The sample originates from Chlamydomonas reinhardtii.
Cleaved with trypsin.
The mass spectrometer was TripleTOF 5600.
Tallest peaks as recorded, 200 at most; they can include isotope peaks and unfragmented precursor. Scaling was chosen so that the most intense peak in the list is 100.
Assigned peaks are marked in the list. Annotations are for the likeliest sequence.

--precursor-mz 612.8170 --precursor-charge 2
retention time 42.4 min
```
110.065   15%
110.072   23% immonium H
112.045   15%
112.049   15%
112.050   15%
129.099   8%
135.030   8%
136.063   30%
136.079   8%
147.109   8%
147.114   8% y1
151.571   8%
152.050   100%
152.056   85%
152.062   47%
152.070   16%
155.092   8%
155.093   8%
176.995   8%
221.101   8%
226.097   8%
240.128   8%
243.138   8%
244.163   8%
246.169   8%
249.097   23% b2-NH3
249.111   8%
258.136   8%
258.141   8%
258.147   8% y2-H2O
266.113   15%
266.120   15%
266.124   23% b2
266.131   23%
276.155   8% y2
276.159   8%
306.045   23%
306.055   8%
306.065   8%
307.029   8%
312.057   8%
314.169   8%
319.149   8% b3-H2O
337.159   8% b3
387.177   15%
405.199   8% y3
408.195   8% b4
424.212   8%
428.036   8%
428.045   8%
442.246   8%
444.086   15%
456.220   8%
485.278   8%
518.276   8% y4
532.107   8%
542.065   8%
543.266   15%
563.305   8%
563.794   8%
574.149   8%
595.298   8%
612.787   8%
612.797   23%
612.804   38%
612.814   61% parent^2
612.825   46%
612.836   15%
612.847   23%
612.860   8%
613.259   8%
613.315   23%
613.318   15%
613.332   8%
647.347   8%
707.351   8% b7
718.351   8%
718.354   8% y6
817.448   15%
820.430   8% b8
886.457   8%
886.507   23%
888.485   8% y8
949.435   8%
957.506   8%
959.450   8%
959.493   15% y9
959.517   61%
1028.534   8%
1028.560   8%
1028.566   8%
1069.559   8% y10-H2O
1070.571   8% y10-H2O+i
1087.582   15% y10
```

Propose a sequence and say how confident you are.
HQAAVAELEEK, 0.99